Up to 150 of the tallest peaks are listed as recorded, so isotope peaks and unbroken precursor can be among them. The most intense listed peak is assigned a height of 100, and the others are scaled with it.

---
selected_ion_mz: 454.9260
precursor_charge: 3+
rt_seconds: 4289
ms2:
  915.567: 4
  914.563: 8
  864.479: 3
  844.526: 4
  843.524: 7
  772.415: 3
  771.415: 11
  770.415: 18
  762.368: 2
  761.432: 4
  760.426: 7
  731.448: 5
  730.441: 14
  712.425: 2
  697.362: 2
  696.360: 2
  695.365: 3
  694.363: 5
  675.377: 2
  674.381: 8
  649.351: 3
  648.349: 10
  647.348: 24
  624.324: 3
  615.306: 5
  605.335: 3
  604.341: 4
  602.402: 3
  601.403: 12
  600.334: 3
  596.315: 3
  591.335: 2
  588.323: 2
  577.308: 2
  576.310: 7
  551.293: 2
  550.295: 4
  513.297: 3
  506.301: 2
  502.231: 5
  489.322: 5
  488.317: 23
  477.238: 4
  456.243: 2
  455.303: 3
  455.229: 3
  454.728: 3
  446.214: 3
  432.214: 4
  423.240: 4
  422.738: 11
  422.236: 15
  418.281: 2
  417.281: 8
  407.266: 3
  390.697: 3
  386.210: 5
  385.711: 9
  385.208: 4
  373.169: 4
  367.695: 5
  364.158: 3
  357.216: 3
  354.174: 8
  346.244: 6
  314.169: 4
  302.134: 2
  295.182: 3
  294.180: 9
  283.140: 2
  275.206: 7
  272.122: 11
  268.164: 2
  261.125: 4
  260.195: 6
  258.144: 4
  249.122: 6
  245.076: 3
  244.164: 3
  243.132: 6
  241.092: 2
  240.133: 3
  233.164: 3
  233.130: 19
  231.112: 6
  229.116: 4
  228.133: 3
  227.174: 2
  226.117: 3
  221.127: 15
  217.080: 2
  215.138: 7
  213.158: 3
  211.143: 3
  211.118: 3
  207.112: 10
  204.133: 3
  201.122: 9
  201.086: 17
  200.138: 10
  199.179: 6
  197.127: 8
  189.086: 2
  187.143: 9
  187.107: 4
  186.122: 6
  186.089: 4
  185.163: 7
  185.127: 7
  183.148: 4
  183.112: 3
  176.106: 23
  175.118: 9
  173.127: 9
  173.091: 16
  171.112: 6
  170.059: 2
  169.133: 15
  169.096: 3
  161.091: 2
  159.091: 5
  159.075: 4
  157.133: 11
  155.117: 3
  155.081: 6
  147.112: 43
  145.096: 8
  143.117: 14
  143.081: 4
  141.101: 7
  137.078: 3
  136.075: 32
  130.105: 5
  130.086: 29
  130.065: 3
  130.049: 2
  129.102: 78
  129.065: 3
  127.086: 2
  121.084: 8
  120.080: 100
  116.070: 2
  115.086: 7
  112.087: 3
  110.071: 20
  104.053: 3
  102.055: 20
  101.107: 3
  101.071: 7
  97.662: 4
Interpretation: FTAEALEIAAAKK (very high)
Mods: none
Bond coverage: 10 of 12
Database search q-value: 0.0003
Observed mass: 1361.756 Da
Peak labels: 101.107 is imm. K; 102.055 is imm. E; 120.080 is imm. F; 121.084 is imm. F iso1; 129.102 is y1-H2O; 130.086 is y1-NH3; 147.112 is y1; 221.127 is a2; 231.112 is b2-H2O; 249.122 is b2; 272.122 is internal-AEA; 275.206 is y2; 302.134 is internal-TAE; 314.169 is internal-EAL; 346.244 is y3; 373.169 is internal-TAEA; 385.208 is internal-AEAL; 417.281 is y4; 418.281 is y4 iso1; 488.317 is y5; 489.322 is y5 iso1; 502.231 is b5-H2O; 513.297 is y10-H2O^2+; 601.403 is y6; 602.402 is y6 iso1; 615.306 is b6-H2O; 712.425 is y7-H2O; 730.441 is y7; 731.448 is y7 iso1; 762.368 is b7; 843.524 is y8; 844.526 is y8 iso1; 914.563 is y9; 915.567 is y9 iso1

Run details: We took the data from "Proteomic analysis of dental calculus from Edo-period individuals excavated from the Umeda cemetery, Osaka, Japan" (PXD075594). Proteins were cut into peptides with trypsin. Mass spectrometer Q Exactive Plus, fragmentation HCD.